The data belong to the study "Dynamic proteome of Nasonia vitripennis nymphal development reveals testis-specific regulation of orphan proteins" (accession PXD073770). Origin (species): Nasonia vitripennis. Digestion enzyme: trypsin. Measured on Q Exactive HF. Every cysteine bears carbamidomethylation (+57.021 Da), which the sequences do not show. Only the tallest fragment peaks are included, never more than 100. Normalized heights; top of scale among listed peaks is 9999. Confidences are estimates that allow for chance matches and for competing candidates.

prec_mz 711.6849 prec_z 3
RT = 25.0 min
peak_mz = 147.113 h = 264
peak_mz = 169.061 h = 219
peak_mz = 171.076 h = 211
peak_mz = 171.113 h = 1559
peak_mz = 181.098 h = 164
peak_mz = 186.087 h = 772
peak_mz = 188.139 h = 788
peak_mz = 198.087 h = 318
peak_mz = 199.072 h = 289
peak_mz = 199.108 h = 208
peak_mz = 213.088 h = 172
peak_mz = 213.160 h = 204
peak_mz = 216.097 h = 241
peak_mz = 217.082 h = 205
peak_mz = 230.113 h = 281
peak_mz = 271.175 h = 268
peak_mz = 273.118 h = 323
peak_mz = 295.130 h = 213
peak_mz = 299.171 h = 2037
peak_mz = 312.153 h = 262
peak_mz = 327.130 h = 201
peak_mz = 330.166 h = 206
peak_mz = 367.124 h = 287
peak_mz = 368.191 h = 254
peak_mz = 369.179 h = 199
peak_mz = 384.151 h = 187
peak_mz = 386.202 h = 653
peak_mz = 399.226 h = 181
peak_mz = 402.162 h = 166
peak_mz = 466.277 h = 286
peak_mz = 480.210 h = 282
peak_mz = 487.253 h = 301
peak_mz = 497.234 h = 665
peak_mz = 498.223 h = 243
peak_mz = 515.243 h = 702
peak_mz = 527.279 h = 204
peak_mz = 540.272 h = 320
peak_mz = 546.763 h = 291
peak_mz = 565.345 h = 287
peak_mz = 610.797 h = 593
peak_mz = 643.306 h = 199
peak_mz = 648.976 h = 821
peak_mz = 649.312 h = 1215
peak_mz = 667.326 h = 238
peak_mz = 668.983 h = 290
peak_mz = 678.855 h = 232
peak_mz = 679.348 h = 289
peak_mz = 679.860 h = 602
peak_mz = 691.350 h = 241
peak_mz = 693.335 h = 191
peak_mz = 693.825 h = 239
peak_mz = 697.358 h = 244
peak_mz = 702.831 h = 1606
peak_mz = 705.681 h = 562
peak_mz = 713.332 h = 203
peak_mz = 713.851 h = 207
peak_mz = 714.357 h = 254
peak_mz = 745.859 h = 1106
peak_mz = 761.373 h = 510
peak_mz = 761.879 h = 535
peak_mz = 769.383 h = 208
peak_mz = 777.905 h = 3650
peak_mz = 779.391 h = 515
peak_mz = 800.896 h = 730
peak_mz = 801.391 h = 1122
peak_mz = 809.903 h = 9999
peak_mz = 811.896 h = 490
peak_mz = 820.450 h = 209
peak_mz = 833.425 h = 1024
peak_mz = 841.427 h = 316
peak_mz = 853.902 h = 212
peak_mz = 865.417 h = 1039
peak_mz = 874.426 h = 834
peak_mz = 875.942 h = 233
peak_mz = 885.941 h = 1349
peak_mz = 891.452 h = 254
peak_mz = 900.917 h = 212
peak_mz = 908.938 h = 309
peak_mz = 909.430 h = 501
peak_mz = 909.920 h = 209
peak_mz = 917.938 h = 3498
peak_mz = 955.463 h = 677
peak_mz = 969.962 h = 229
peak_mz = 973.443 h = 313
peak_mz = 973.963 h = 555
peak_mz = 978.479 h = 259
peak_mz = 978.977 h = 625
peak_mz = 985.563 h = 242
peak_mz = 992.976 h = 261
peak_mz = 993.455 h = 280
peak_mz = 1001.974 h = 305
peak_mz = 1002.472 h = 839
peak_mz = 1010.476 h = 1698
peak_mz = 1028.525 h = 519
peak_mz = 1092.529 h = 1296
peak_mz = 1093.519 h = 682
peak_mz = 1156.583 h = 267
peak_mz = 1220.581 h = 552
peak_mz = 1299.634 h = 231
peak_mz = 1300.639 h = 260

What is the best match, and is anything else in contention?
LGQSEPTSLQHNM[Oxidation]EVYRK, 99%

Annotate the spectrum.
y(1): 147.113
y(3): 466.277
y(4): 565.345
y(6): 841.427
y(7): 955.463
y(8): 1092.529
y(8)++: 546.763
y(9): 1220.581
y(9)++: 610.797
y(10)++: 667.326
y(12)++: 761.373
y(13)++: 809.903
y(14)++: 874.426
y(15)++: 917.938
y(17)++: 1010.476
b(2): 171.113
b(3): 299.171
b(4): 386.202
b(5): 515.243
b(7): 713.332
y(8)-CH4SO: 1028.525
y(9)-CH4SO: 1156.583
y(13)-CH4SO++: 777.905
y(13)-H2O++: 800.896
y(13)-NH3++: 801.391
y(14)-H2O++: 865.417
y(15)-CH4SO++: 885.941
y(15)-H2O++: 908.938
y(15)-NH3++: 909.430
y(16)-NH3++: 973.443
y(17)-CH4SO++: 978.479
y(17)-NH3++: 1001.974
b(4)-H2O: 368.191
b(4)-NH3: 369.179
b(5)-H2O: 497.234
b(5)-NH3: 498.223
a(3): 271.175
a(5): 487.253
precursor-H2O+++: 705.681
int(PT-H2O): 181.098
int(GQ): 186.087
int(QS-H2O): 198.087
int(SE-H2O): 199.072
int(PT): 199.108
int(QS): 216.097
int(SE): 217.082
int(GQS): 273.118
int(PTSL): 399.226
int(GQSE): 402.162
int(PTSLQ): 527.279
y(12)++ isotope: 761.879